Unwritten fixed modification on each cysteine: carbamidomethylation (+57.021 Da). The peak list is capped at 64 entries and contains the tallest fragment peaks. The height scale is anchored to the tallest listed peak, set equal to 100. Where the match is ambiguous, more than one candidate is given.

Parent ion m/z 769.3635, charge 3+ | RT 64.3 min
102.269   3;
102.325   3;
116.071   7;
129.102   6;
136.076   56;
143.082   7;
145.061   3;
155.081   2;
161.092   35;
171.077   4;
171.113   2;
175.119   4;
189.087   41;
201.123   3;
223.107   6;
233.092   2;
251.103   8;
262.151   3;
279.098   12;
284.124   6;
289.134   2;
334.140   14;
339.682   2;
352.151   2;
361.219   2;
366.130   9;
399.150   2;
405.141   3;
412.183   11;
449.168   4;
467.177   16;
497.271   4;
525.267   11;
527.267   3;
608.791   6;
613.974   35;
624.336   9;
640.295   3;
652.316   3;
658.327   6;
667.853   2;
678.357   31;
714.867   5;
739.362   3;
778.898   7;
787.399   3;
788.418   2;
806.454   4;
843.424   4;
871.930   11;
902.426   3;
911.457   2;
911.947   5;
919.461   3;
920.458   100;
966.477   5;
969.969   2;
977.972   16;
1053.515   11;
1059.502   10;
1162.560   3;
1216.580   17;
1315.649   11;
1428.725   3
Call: TSYDPGEQIVYSCKPGYVSR (0.99)
Modified residues: only the fixed ones
Matched intensity: 83%
Bonds covered: 16 of 19
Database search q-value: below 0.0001
Residues the ladder does not order: T1-S2, P15-Y17
Assigned peaks:
| m/z | ion |
|---|---|
| 175.119 | y1 +R |
| 262.151 | y2 +S |
| 361.219 | y3 +V |
| 678.357 | y6 +PGY |
| 339.682 | y6++ |
| 806.454 | y7 +K |
| 966.477 | y8 +C |
| 1053.515 | y9 +S |
| 1216.580 | y10 +Y |
| 608.791 | y10++ |
| 1315.649 | y11 +V |
| 658.327 | y11++ |
| 1428.725 | y12 +I |
| 714.867 | y12++ |
| 778.898 | y13++ +Q |
| 843.424 | y14++ +E |
| 871.930 | y15++ +G |
| 920.458 | y16++ +P |
| 977.972 | y17++ +D |
| 652.316 | y17+++ |
| 1059.502 | y18++ +Y |
| 189.087 | b2 +TS |
| 352.151 | b3 +Y |
| 467.177 | b4 +D |
| 911.457 | y16-H2O++ |
| 911.947 | y16-NH3++ |
| 171.077 | b2-H2O |
| 334.140 | b3-H2O |
| 449.168 | b4-H2O |
| 161.092 | a2 |
| 155.081 | internal PG |
| 223.107 | internal SY-CO |
| 233.092 | internal SY-H2O |
| 251.103 | internal SY |
| 279.098 | internal YD |
| 284.124 | internal PGE |
| 289.134 | internal CK |
| 366.130 | internal SYD |
| 399.150 | internal DPGE |
| 412.183 | internal PGEQ |
| 525.267 | internal PGEQI |
| 624.336 | internal PGEQIV |
| 136.076 | imm Y |

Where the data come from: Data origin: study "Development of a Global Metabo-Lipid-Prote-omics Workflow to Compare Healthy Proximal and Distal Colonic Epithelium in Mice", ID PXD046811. Organism of origin: Mus musculus. Sample conditions: genotype: wild type; health: healthy. The peptides come from proteins digested with trypsin. Acquisition details: instrument Q Exactive HF-X, fragmentation HCD.